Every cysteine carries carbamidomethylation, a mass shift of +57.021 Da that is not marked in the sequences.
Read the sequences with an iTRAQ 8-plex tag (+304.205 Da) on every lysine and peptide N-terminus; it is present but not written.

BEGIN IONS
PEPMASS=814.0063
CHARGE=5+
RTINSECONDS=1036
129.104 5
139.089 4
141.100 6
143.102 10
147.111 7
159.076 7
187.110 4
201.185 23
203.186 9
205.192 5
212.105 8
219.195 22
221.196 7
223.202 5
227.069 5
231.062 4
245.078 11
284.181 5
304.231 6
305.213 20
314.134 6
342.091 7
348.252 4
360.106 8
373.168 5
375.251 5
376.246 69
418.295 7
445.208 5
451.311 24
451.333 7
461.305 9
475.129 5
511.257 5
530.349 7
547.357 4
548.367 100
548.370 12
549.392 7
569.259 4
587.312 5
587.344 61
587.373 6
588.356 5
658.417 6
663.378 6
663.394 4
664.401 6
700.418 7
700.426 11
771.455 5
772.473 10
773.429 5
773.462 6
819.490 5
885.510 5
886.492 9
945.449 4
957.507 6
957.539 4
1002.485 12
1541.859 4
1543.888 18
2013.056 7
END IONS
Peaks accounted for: 451.311: y1 +K; 548.370: y2 +P; 663.394: y3 +D; 819.490: y5 +GV; 376.246: b1 +A; 587.344: b3 +PN; 700.426: b4 +L; 771.455: b5 +A; 886.492: b6 +N(+0.98); 957.539: b7 +A; 1543.888: b10 +GPK; 885.510: b12++ +PE; 2013.056: b15-H2O; 348.252: a1; 314.134: internal PES; 373.168: internal TGVD; 475.129: internal DDED; 658.417: internal AGPK; 305.213: tag ion
Interpretation: APNLAN(+0.98)AGPKPESSSVAQDDEDVDETGVDPK (confidence 90%)
PTMs: deamidation on N6 | Calculated mass: 4065.0430 Da | Mass error: -11.8 ppm | Backbone bonds with an ion: 12 of 30 | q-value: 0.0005 | Order taken from the database: P2-N3, G8-K10, P11-E12, S13-T26, G27-V28

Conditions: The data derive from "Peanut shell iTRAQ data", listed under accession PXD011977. Species of origin: Arachis hypogaea. Proteolysis was carried out with trypsin. Instrument for these spectra: TripleTOF 5600.